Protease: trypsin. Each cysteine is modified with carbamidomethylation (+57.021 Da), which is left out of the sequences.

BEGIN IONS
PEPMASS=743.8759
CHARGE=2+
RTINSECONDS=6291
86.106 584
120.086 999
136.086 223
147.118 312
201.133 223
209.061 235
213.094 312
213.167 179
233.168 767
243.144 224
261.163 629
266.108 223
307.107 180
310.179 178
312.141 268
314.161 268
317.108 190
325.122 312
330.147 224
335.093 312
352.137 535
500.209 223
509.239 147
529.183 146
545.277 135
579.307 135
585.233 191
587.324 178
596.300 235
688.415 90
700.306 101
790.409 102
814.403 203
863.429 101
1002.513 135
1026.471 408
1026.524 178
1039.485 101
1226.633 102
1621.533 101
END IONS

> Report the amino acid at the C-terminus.
K, that is, lysine.

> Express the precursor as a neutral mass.
The neutral mass is 1485.737 Da, from (m/z − 1.00728) × 2.

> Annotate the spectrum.
147.118 -> y1, 310.179 -> y2, 596.300 -> y5, 814.403 -> y7, 1026.471 -> y9, 1226.633 -> y11, 261.163 -> b2, 243.144 -> b2-H2O, 120.086 -> a1, 233.168 -> a2

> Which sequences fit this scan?
  FLVTPDFANATYK [99%]